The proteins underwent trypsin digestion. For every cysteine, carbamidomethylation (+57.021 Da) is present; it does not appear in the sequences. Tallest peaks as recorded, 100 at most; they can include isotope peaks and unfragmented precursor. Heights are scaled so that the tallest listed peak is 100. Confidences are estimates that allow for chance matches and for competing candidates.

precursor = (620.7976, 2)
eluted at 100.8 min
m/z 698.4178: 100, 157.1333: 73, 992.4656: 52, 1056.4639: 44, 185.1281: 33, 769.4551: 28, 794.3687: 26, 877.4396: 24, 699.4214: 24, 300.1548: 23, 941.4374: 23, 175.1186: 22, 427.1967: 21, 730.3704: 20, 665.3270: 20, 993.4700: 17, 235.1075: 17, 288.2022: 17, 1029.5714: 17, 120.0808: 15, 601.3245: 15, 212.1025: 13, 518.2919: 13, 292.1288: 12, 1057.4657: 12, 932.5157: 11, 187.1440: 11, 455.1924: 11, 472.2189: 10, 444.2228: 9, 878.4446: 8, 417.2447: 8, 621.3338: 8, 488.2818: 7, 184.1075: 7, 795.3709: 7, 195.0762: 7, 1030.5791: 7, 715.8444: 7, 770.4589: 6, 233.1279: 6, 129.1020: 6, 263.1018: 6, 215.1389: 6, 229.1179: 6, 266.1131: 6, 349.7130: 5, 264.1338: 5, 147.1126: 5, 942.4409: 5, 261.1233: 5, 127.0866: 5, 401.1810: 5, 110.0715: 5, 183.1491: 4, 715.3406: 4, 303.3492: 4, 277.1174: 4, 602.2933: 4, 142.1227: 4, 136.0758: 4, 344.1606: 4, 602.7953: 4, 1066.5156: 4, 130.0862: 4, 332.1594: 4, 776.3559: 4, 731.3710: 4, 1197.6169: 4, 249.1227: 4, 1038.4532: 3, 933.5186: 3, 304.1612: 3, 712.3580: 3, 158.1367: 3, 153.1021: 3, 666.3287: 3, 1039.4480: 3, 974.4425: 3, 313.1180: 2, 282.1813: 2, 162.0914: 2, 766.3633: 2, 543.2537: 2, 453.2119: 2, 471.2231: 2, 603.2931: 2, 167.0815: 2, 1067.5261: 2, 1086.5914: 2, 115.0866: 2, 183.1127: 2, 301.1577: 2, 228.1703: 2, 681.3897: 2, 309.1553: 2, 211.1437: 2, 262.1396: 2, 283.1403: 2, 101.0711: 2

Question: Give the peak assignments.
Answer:
Imm-F: 120.0808
a2: 157.1333
a2 M+1: 158.1367
y1: 175.1186
b2: 185.1281
y2: 288.2022
b3: 300.1548
b3 M+1: 301.1577
y3: 417.2447
y7^2+: 471.2231
y4: 518.2919
y5-CH4SO: 601.3245
y5: 665.3270
y5 M+1: 666.3287
y6-CH4SO: 730.3704
y6-CH4SO M+1: 731.3710
y6-H2O: 776.3559
y6: 794.3687
y6 M+1: 795.3709
y7-CH4SO: 877.4396
y7-CH4SO M+1: 878.4446
y7: 941.4374
y7 M+1: 942.4409
y8-CH4SO: 992.4656
y8-CH4SO M+1: 993.4700
y8-H2O: 1038.4532
y8-H2O M+1: 1039.4480
y8: 1056.4639
y8 M+1: 1057.4657

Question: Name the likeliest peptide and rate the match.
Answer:
- ALDFEM(+15.99)TELR - 99%

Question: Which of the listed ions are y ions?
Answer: y1, y2, y3, y4, y5, y6, y7 and y8.

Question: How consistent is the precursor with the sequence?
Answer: Taking 620.7975 as the calculated m/z, the error equals +0.1 ppm.